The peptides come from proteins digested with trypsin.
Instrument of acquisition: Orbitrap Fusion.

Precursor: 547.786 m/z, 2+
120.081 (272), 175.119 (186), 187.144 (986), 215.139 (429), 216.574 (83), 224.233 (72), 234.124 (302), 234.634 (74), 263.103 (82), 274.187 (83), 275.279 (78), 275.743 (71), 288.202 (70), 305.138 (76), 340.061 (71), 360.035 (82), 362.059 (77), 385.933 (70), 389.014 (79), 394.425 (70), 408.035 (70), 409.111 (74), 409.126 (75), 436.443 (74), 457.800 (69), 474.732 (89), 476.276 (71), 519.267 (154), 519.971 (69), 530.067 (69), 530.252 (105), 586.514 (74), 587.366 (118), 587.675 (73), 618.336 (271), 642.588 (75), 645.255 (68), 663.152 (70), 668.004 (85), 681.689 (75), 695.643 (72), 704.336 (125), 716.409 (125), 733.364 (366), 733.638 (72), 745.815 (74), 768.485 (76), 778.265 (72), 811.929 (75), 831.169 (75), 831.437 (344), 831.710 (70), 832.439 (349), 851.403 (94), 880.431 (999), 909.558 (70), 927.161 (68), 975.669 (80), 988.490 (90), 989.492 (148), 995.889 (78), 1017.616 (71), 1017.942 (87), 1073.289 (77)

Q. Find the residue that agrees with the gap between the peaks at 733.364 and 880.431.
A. A residue mass of 147.068, that of phenylalanine (F), matches the observed gap of 147.067.

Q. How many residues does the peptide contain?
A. Number of residues: 9.

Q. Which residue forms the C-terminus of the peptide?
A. That is arginine (R).

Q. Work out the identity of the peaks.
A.
175.119,y1+ +R
519.267,y4+ +TGW
618.336,y5+ +V
733.364,y6+ +D
880.431,y7+ +F
215.139,b2+ +TL
187.144,a2+
263.103,internal FD
120.081,immonium F

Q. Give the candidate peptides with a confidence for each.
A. TLFDVTGWR [0.99]